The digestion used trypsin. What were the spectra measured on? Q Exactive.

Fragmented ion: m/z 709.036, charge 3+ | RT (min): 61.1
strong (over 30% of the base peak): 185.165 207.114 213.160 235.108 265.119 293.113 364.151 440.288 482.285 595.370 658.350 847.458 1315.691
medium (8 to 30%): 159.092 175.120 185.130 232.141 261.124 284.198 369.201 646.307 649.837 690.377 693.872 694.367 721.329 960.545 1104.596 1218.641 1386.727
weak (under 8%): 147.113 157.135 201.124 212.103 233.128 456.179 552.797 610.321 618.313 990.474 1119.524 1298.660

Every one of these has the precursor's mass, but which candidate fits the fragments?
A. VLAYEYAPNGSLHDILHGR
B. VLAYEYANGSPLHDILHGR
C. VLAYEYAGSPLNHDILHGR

A, namely VLAYEYAPNGSLHDILHGR. The number of matched b and y ions is 16 for A, 13 for B and 12 for C.

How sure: strong
Identified fragments: a2 (185.165); y12 (1315.691); b2 (213.160); y12^2+ (658.350); y7 (847.458); y5 (595.370); internal YE (293.113); internal AY-CO (207.114); internal YE-CO (265.119); internal AY (235.108); internal AYE (364.151); y4 (482.285); y3 (369.201); y10 (1104.596); b3 (284.198); y2 (232.141); y1 (175.120); y8 (960.545); y12-NH3^2+ (649.837); y11 (1218.641); y13^2+ (693.872); internal LA (185.130); y13 (1386.727); internal LA-CO (157.135); y10^2+ (552.797); internal YEY (456.179); internal PN (212.103); internal SL (201.124); y12-NH3 (1298.660)